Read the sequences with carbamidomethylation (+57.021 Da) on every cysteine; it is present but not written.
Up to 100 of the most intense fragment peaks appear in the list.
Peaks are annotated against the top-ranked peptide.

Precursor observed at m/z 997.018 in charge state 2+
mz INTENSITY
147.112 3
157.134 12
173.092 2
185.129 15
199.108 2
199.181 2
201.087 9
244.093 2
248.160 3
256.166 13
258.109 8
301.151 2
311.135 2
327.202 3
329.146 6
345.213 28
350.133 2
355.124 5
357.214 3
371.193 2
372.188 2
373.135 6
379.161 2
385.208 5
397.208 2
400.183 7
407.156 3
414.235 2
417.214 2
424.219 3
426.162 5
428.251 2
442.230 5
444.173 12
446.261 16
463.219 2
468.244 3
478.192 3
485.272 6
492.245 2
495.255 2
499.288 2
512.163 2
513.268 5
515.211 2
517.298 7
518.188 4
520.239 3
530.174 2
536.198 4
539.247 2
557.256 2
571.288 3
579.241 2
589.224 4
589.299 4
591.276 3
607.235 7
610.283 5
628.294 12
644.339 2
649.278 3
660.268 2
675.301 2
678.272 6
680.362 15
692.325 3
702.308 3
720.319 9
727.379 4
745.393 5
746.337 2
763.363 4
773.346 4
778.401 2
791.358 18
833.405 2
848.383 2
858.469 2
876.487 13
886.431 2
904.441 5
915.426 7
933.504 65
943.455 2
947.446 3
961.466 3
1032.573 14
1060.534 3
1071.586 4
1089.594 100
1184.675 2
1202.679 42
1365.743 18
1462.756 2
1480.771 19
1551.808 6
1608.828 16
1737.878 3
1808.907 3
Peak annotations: y1 = 147.112 | a2 = 157.134 | int(AT) = 173.092 | b2 = 185.129 | int(TP) = 199.108 | int(AE) = 201.087 | int(GAD) = 244.093 | y2 = 248.160 | b3 = 256.166 | int(AEG) = 258.109 | y3-H2O = 327.202 | int(AEGA) = 329.146 | y3 = 345.213 | int(ADY) = 350.133 | a4 = 357.214 | int(IAEG) = 371.193 | int(EGAD) = 373.135 | b4 = 385.208 | int(GADY) = 407.156 | a5 = 414.235 | int(GPVY) = 417.214 | b5-H2O = 424.219 | y4-H2O = 428.251 | b5 = 442.230 | y4 = 446.261 | int(ADYI) = 463.219 | a6 = 485.272 | b6-H2O = 495.255 | y5-H2O = 499.288 | b6 = 513.268 | y5 = 517.298 | b7-H2O = 610.283 | b7 = 628.294 | y6 = 680.362 | a8 = 763.363 | b8-H2O = 773.346 | b8 = 791.358 | y8-H2O = 858.469 | y8 = 876.487 | b9-H2O = 886.431 | b9 = 904.441 | y9 = 933.504 | b10-H2O = 943.455 | b10 = 961.466 | y10 = 1032.573 | b11 = 1060.534 | y11-H2O = 1071.586 | y11 = 1089.594 | y12-H2O = 1184.675 | y12 = 1202.679 | y13 = 1365.743 | y14-H2O = 1462.756 | y14 = 1480.771 | y15 = 1551.808 | y16 = 1608.828 | y17 = 1737.878 | y18 = 1808.907
Best hit: AIAEGADYIGVGPVYATPTK [near certain, 99%]
Modifications: none
Formula: C91H141N21O29
Source protein: Thiamine-phosphate synthase (thiE, P72965)
Residues: 252-271
Precursor neutral mass: 1992.021 Da

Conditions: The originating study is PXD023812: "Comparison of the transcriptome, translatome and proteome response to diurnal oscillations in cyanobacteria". Origin (species): Synechocystis sp. PCC 6803 substr. GT-I. For digestion, trypsin was used. Instrument: Q Exactive HF; fragmentation: HCD.